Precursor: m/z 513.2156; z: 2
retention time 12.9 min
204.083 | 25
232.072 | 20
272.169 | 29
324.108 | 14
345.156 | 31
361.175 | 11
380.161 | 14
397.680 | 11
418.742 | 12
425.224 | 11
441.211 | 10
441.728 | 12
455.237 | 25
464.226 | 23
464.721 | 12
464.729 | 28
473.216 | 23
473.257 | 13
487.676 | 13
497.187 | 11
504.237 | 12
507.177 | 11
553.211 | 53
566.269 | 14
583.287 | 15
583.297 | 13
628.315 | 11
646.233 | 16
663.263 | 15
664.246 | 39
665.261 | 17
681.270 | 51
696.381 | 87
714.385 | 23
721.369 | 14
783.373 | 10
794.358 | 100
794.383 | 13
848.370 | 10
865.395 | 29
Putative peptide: C(cam)ALQNS(ph)PR
Confidence: 0.99
Mods: carbamidomethylation on C1 and phosphorylation on S6; Elemental formula: C37H65N14O16PS; Calculated mass: 1024.4161 Da; Share of listed intensity explained: 65%; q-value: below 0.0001; Stretches of unproven order: N5-S6, P7-R8
Fragment ions:
204.083  a2
232.072  b2
272.169  y2
345.156  b3
397.680  y6++
455.237  y4-H3PO4
464.226  parent-H3PO4++
473.216  b4
553.211  y4
583.297  y5-H3PO4
663.263  y5-H2O
664.246  y5-NH3
681.270  y5
696.381  y6-H3PO4
794.358  y6
848.370  y7-NH3
865.395  y7

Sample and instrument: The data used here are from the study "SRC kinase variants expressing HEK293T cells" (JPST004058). The sample was prepared from Homo sapiens. Recorded for this sample: strain: HEK293T; material: cell lysate; extract: TiO2 phosphopeptide enrichment. Protease used: trypsin.